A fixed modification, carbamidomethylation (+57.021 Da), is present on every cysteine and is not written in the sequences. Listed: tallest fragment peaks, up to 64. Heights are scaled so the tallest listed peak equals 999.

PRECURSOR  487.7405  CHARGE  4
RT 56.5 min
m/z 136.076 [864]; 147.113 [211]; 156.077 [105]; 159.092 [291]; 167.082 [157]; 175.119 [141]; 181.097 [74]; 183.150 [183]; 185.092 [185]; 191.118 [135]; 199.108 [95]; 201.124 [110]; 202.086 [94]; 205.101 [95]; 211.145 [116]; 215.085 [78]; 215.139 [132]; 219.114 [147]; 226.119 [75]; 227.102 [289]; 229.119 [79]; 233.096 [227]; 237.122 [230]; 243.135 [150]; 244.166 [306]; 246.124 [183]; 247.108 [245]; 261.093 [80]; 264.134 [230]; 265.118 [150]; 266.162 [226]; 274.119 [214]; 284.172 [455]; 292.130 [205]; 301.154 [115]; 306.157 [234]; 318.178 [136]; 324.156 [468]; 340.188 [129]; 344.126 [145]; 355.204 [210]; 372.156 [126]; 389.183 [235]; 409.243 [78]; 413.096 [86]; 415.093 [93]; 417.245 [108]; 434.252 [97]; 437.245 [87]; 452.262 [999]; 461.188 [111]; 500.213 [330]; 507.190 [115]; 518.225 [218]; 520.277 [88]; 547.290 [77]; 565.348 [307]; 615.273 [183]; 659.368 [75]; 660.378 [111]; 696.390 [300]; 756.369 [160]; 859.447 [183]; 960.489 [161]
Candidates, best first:
#1 QYPEPIEMTYMLPAHK (almost certain)
Modifications: none | Monoisotopic mass: 1946.9270 Da | Intensity explained: 70% | Bonds covered: 12 of 15 | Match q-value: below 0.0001 | Precursor neutral mass: 1946.933 Da | Order not shown by the fragments: Q1-Y2, I6-M8
Peaks accounted for: 136.076 = imm. Y | 147.113 = y1 | 183.150 = PI-28 internal | 199.108 = PE-28 internal | 205.101 = MT-28 internal | 211.145 = PI internal | 215.085 = MT-18 internal | 215.139 = IE-28 internal | 227.102 = PE internal | 233.096 = MT internal | 237.122 = TY-28 internal | 243.135 = IE internal | 247.108 = TY-18 internal | 261.093 = EM internal | 264.134 = a2 | 265.118 = TY internal | 266.162 = y2-18 | 274.119 = b2-18 | 284.172 = y2 | 292.130 = b2 | 306.157 = PAH internal | 324.156 = PEP internal | 340.188 = y6-17^2+ | 355.204 = y3 | 372.156 = b3-17 | 389.183 = b3 | 434.252 = y4-18 | 452.262 = y4 | 500.213 = b4-18 | 518.225 = b4 | 565.348 = y5 | 615.273 = b5 | 696.390 = y6 | 859.447 = y7 | 960.489 = y8

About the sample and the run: Proteins were digested with trypsin. Fragmentation was done with HCD.